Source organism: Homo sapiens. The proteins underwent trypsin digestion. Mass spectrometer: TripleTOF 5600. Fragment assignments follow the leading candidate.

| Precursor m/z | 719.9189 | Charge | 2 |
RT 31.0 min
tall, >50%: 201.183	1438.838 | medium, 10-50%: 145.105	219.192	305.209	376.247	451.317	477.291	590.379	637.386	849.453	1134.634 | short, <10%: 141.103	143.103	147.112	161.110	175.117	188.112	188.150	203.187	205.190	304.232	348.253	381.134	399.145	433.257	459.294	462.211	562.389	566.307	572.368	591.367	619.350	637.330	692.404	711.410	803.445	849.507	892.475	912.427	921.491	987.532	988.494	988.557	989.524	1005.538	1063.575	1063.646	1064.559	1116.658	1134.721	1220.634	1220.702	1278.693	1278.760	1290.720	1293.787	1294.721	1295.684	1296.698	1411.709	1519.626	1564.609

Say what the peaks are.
[(451.317, "y1 +K(+304.21)"), (637.386, "y3 +AD"), (849.453, "y5 +PD"), (1063.575, "y7 +TL"), (376.247, "b1 +(+304.21)-A"), (477.291, "b2 +T"), (590.379, "b3 +L"), (459.294, "b2-H2O"), (572.368, "b3-H2O"), (348.253, "a1"), (562.389, "a3"), (711.410, "prec-NH3++"), (399.145, "int. PDAD"), (305.209, "whole tag")]

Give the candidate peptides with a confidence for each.
* (+304.21)-ATLPDADK(+304.21), fairly high

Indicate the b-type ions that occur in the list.
b1, b2 and b3.